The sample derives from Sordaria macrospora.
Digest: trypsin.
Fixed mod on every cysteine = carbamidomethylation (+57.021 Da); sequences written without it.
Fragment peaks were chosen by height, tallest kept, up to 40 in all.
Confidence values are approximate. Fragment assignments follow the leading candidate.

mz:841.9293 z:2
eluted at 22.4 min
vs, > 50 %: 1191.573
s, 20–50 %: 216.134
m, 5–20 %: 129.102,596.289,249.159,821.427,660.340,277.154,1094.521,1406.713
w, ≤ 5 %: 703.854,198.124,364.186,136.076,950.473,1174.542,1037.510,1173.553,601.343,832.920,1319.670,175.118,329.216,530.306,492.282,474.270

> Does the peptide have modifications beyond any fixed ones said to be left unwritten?
None to report.

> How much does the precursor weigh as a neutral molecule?
1681.844 Da, the result of (m/z minus 1.00728) times 2.

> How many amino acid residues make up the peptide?
Residues: 15.

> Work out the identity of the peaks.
{"y_1": 175.118, "y_4": 530.306, "y_5": 601.343, "y_7": 821.427, "y_8": 950.473, "y_9": 1037.510, "y_10": 1094.521, "y_11": 1191.573, "y_11^2": 596.289, "y_12": 1319.670, "y_12^2": 660.340, "y_13": 1406.713, "y_13^2": 703.854, "b_2": 277.154, "b_3": 364.186, "b_4": 492.282, "y_11-H2O": 1173.553, "y_11-NH3": 1174.542, "b_4-H2O": 474.270, "a_2": 249.159, "precursor-H2O^2": 832.920, "int SK-H2O": 198.124, "int SK": 216.134, "int LSK": 329.216, "imm. Y": 136.076}

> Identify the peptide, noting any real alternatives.
YLSKPGSEGYANIQR (secure)